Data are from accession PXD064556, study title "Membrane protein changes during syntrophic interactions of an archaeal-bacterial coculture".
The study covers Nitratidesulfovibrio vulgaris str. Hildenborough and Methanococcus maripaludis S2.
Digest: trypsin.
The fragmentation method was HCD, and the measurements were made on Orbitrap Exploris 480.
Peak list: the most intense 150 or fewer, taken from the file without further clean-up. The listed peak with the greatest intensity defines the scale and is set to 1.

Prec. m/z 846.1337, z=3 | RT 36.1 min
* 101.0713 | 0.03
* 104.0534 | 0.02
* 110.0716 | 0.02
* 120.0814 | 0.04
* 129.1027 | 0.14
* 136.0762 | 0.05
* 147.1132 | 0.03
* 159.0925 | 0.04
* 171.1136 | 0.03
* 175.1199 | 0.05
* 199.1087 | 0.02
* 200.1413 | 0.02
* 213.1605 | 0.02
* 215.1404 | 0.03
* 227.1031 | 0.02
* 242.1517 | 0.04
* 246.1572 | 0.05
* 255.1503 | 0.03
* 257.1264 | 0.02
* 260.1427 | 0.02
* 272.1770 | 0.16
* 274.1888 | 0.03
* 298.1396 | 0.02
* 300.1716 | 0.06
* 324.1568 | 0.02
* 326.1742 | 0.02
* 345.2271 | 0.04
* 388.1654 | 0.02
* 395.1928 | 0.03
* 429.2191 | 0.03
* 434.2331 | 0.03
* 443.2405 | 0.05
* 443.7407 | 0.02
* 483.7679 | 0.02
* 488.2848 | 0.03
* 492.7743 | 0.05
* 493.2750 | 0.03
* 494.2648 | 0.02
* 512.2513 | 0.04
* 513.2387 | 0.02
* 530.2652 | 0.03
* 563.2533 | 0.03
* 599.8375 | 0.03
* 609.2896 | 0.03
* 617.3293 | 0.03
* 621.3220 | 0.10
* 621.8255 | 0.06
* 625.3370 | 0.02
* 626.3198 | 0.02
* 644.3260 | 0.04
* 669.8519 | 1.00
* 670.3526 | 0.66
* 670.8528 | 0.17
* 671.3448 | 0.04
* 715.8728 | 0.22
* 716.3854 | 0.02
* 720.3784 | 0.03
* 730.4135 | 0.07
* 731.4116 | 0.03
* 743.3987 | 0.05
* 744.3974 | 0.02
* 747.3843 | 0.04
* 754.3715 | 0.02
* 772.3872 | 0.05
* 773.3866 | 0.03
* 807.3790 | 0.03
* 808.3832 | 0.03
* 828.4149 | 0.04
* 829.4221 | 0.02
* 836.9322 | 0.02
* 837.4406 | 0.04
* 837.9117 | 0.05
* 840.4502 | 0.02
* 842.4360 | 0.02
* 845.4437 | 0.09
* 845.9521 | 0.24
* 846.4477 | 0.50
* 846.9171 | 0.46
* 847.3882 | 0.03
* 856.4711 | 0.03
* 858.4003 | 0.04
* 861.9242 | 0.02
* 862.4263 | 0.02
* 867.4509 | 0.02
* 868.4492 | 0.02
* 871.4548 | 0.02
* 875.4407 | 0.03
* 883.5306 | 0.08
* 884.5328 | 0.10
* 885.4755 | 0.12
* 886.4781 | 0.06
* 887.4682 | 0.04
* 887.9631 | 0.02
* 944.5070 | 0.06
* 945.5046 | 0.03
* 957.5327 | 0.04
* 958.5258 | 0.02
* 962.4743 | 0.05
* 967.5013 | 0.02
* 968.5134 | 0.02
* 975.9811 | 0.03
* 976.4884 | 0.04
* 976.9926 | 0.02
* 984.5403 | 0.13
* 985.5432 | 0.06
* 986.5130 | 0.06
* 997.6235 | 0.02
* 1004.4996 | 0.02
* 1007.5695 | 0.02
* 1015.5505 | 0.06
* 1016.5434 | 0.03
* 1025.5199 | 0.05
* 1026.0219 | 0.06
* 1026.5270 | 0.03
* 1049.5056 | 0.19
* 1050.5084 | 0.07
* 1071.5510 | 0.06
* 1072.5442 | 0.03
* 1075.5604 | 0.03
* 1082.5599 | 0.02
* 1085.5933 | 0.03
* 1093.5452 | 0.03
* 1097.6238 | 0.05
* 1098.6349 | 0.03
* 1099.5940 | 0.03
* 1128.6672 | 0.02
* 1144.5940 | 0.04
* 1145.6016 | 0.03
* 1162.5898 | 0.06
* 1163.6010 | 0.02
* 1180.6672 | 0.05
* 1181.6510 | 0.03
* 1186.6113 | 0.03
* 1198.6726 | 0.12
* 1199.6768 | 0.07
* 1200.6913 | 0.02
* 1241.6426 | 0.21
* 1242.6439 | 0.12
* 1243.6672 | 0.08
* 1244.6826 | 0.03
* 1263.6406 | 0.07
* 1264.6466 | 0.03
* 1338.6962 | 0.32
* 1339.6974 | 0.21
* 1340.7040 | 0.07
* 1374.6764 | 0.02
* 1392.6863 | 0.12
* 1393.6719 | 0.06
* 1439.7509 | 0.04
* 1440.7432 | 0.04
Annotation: y1 +R = 175.1199, y2 +A = 246.1572, y4 +LE = 488.2848, y5 +E = 617.3293, y6 +L = 730.4135, y8 +VD = 944.5070, y9 +A = 1015.5505, y10 +E = 1144.5940, y11 +P = 1241.6426, y11(2+) = 621.3220, y12 +P = 1338.6962, y12(2+) = 669.8519, y13 +T = 1439.7509, y13(2+) = 720.3784, b2 +IQ = 242.1517, b6 = 671.3448, b7 +T = 772.3872, b8 +L = 885.4755, b8(2+) = 443.2405, b9 +V = 984.5403, b9(2+) = 492.7743, b10 +L = 1097.6238, b11 +T = 1198.6726, b11(2+) = 599.8375, y7-17 = 828.4149, y20-17(2+) = 1075.5604, b7-18 = 754.3715, b8-18(2+) = 434.2331, b9-18(2+) = 483.7679, b11-18 = 1180.6672, b11-17 = 1181.6510, a7 = 744.3974, precursor-17(3+) = 840.4502, int(AV) = 171.1136, int(TP) = 199.1087, int(LV) = 213.1605, int(TL) = 215.1404, int(PE) = 227.1031, int(PEA) = 298.1396, int(PPE) = 324.1568, int(PPEA) = 395.1928, int(PPEAV) = 494.2648, int(PPEAVD) = 609.2896, Imm-Q = 101.0713, b8(2+) isotope = 443.7407, b9(2+) isotope = 493.2750, y11(2+) isotope = 621.8255, y12(2+) isotope = 670.3526, y12(2+) 2nd isotope = 670.8528, y6 isotope = 731.4116, b7 isotope = 773.3866, y7-17 isotope = 829.4221, b8 isotope = 886.4781, y8 isotope = 945.5046, b9 isotope = 985.5432, b10 isotope = 1098.6349, y10 isotope = 1145.6016, b11 isotope = 1199.6768, y11 isotope = 1242.6439, y12 isotope = 1339.6974, y12 2nd isotope = 1340.7040, y13 isotope = 1440.7432
Plausible peptides:
1. IQKGDETLVLTPPEAVDLELEAR [high, 90%]
Formula: C111H186N28O39; Calculated monoisotopic mass: 2535.3432 Da; Backbone bonds with an ion: 16 of 22; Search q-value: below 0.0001; Measured neutral mass: 2535.379 Da; Residues whose order the peaks leave open: I1-Q2, K3-E6, V16-D17, L20-E21
Likely interfering peptide: WIETISSQWTDGIR (2+), giving b2 = 300.1716, y3 = 345.2271, b4 = 530.2652, y6 = 747.3843, y7 = 875.4407, y8 = 962.4743, y9 = 1049.5056, y10 = 1162.5898, y11 = 1263.6406, y12 = 1392.6863